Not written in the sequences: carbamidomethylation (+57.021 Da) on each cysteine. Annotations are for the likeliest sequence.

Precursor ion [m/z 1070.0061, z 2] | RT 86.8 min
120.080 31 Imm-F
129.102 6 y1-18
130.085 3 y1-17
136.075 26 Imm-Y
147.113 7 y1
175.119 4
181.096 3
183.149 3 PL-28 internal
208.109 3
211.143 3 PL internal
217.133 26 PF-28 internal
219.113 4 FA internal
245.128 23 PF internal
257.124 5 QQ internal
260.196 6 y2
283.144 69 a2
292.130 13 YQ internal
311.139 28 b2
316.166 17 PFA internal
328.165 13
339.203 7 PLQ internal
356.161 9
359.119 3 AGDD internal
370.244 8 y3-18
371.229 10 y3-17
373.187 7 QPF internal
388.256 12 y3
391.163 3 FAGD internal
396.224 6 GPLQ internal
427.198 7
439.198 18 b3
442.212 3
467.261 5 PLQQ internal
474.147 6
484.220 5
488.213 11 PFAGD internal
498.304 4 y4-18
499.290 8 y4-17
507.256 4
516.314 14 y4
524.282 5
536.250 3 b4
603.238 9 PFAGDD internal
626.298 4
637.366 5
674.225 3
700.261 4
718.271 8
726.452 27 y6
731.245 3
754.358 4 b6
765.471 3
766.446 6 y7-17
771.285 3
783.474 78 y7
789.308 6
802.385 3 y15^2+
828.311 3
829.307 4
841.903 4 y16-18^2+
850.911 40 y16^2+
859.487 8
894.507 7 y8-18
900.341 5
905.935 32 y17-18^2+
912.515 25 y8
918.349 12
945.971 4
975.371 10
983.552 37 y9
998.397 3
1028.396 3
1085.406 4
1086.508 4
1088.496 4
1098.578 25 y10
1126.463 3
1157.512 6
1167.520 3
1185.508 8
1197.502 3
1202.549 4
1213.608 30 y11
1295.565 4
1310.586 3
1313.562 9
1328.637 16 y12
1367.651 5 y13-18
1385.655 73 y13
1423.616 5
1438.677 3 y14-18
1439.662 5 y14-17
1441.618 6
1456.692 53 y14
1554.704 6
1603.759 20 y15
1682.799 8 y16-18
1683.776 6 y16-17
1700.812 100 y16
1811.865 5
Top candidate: FYQPFAGDDDAEGPLQQLK - 99%
Modifications: none
Molecular formula: C97H139N23O32
Precursor error: +0.9 ppm
Intensity explained: 82%
Organism: Toxoplasma gondii
Observed mass: 2137.998 Da
Residues whose order the peaks leave open: F1-Y2, P14-L15

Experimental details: This sample is of Toxoplasma gondii ME49 origin. The protease used was trypsin. Mass spectrometer: Orbitrap Eclipse.